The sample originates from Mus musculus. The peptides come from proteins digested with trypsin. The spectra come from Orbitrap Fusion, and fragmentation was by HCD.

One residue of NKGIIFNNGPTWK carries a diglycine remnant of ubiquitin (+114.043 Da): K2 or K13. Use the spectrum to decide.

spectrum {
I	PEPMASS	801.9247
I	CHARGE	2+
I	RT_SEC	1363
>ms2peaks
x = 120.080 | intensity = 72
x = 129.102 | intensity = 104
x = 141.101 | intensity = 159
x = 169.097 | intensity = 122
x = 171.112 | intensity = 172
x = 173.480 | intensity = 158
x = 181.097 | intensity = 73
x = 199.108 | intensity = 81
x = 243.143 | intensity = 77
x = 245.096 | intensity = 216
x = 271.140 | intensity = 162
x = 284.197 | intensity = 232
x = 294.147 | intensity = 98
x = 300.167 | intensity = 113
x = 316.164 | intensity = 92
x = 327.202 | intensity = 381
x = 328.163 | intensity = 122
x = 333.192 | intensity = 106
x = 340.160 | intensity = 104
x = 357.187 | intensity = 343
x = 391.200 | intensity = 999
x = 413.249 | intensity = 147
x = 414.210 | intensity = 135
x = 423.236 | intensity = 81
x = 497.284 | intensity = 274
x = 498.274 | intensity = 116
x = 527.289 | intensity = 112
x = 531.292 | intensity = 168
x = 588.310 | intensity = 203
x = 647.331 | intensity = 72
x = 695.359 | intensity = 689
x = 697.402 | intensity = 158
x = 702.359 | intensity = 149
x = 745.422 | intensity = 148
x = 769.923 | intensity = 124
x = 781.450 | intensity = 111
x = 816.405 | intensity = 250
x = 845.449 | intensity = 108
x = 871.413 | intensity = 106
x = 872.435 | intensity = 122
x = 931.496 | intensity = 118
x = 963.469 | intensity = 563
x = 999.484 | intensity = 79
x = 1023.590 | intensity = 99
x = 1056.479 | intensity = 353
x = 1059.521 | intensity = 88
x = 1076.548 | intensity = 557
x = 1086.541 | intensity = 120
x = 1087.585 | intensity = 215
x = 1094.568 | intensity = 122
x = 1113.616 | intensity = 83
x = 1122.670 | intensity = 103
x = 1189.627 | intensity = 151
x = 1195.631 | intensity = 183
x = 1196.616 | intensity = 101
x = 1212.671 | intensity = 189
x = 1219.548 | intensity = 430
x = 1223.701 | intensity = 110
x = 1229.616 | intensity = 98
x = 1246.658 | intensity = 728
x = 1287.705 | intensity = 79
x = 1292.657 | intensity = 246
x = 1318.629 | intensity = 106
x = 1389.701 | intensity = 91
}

Checked against y8 at 963.469, y9 at 1076.548 and y11 at 1246.658: K2 fits, no fit for K13. site: K2 | peptide: NK[GG]GIIFNNGPTWK.

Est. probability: 0.99
Ions assigned: 120.080 Imm-F | 129.102 y1-H2O | 316.164 y2-NH3 | 333.192 y2 | 340.160 b2-NH3 | 357.187 b2 | 413.249 int. K[GG]GI | 414.210 b3 | 527.289 b4 | 531.292 y4 | 588.310 y5 | 702.359 y6 | 816.405 y7 | 963.469 y8 | 1059.521 y9-NH3 | 1076.548 y9 | 1189.627 y10 | 1229.616 y11-NH3 | 1246.658 y11
Looks chimeric with: VALVYGQMNEPPGAR (2+), giving 171.112 b2 | 284.197 b3 | 497.284 y5 | 871.413 y8 | 1219.548 y11 | 1318.629 y12